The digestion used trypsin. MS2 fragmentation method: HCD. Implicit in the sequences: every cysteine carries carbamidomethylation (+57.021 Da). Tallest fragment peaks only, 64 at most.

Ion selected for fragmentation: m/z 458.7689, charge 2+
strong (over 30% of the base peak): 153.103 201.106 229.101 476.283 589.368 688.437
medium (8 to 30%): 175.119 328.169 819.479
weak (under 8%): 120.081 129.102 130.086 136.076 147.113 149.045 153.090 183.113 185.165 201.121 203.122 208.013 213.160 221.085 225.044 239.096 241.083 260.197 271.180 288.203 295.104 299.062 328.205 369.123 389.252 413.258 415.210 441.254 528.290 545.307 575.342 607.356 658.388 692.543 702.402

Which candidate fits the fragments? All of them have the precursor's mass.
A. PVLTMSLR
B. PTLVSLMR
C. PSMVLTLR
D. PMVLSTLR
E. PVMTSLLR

D fits best. A count of matched b and y ions gives 3 for A, 2 for B, 5 for C, 11 for D and 5 for E.

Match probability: 0.99
Matched peaks: 175.119 -> y1+, 185.165 -> internal-VL-CO, 201.106 -> a2+, 213.160 -> internal-VL, 229.101 -> b2+, 271.180 -> y2-NH3+, 288.203 -> y2+, 328.169 -> b3+, 389.252 -> y3+, 413.258 -> a4+, 441.254 -> b4+, 476.283 -> y4+, 528.290 -> b5+, 589.368 -> y5+, 688.437 -> y6+, 819.479 -> y7+